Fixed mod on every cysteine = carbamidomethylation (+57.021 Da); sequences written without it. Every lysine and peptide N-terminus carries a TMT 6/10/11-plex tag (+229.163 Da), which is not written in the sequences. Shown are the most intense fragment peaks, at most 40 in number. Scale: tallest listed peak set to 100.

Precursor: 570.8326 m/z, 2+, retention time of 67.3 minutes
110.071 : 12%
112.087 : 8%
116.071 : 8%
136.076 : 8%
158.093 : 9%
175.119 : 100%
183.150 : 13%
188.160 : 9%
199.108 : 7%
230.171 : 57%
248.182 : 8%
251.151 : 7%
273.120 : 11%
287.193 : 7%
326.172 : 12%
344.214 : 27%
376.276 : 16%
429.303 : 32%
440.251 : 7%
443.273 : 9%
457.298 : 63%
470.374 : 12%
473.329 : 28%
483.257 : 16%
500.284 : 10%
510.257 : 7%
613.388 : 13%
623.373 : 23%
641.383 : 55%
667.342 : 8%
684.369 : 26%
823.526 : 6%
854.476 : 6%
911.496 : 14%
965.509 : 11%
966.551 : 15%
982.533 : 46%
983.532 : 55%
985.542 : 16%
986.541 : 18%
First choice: GGLPSPIDR, 98%
Modified residues: only the fixed ones | Elemental formula: C47[13C]4H86N13[15N]O15 | Monoisotopic mass: 1139.6502 Da | Explained intensity: 62% | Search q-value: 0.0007 | Protein: ATP-dependent 6-phosphofructokinase subunit beta (PFK2, P16862) | Taxon: Saccharomyces cerevisiae | Stretches of unproven order: P4-S5, P6-D8
Peak labels: {"imm. R-NH3": 112.087, "y1-NH3": 158.093, "y1": 175.119, "whole tag": 230.171, "y2-NH3": 273.120, "b1": 287.193, "internal PID": 326.172, "b2": 344.214, "a3": 429.303, "b3": 457.298, "y4-NH3": 483.257, "y4": 500.284, "internal PSPID": 510.257, "a5": 613.388, "b5-H2O": 623.373, "b5": 641.383, "y6-NH3": 667.342, "y6": 684.369, "y8": 854.476, "b8": 966.551}

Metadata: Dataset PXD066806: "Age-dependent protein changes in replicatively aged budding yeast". The biological source of the sample is Saccharomyces cerevisiae. The sample: strain: BY4743 (diploid); material: isolated nuclei. Proteins were cut into peptides with trypsin. The experiment used Q Exactive as its mass spectrometer.